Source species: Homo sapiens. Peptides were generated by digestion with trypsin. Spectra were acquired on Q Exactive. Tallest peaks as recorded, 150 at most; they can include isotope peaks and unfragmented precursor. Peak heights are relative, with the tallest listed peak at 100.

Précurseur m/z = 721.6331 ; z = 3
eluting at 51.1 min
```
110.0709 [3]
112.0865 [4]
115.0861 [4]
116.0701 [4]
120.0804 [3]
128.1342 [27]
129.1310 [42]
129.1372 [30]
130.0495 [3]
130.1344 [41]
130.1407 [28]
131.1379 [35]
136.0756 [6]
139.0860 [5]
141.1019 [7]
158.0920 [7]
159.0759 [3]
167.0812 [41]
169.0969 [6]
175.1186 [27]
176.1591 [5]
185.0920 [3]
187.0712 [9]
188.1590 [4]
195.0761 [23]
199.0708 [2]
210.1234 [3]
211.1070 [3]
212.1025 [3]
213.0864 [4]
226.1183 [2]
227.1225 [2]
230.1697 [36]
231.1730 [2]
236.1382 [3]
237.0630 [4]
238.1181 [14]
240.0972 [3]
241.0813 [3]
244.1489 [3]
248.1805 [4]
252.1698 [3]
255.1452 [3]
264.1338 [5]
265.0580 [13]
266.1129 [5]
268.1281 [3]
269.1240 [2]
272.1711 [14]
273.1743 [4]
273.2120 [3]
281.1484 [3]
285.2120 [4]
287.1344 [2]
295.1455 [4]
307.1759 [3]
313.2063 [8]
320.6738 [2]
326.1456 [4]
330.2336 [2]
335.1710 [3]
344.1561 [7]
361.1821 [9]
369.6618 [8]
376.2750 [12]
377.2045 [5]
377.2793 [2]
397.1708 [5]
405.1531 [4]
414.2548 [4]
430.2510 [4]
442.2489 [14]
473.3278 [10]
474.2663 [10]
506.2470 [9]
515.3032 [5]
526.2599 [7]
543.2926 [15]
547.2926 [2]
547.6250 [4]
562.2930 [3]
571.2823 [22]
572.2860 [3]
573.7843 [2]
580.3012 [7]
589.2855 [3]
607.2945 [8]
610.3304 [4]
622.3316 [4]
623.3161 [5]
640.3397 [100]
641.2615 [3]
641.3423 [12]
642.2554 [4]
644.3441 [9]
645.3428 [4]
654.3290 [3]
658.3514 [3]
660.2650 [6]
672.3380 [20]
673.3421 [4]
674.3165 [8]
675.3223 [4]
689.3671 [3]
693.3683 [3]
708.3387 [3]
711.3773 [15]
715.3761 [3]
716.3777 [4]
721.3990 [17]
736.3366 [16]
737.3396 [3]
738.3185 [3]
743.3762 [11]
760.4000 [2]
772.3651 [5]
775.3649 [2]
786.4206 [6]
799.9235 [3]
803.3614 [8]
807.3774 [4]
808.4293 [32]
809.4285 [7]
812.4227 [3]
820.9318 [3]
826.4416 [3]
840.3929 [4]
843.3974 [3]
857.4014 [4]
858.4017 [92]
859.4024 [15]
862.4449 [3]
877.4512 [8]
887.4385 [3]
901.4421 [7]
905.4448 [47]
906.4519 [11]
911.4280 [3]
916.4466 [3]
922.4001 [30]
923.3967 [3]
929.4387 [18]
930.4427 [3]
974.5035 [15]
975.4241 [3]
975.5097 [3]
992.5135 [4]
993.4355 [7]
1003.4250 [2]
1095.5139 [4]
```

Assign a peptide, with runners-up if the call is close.
1) [TMT6plex]-M[Oxidation]ETEADAPS[Phospho]PAPS[Phospho]LGER [0.99]

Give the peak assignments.
y1 at 175.1186; y3 at 361.1821; y4 at 474.2663; y5 at 641.2615; y6 at 738.3185; y6^2 at 369.6618; b1 at 377.2045; b2 at 506.2470; b3 at 607.2945; b4 at 736.3366; b5 at 807.3774; b6 at 922.4001; b7 at 993.4355; y1-NH3 at 158.0920; y2-NH3 at 287.1344; y3-NH3 at 344.1561; y5-H3PO4 at 543.2926; y6-H3PO4 at 640.3397; y6-H3PO4^2 at 320.6738; y7-H3PO4 at 711.3773; y8-H3PO4 at 808.4293; b2-CH4SO at 442.2489; b3-H2O at 589.2855; b4-CH4SO at 672.3380; b5-CH4SO at 743.3762; b6-CH4SO at 858.4017; b7-CH4SO at 929.4387; b7-H2O at 975.4241; a4 at 708.3387; R-NH3 immonium at 112.0865; whole tag at 230.1697; tag reporter at 128.1342; tag reporter at 129.1310; tag reporter at 129.1372; tag reporter at 130.1344; tag reporter at 130.1407; tag reporter at 131.1379; whole tag+i at 231.1730; y6-H3PO4+i at 641.3423; b4-CH4SO+i at 673.3421; b4+i at 737.3396; y8-H3PO4+i at 809.4285; b6-CH4SO+i at 859.4024; b6+i at 923.3967; b7-CH4SO+i at 930.4427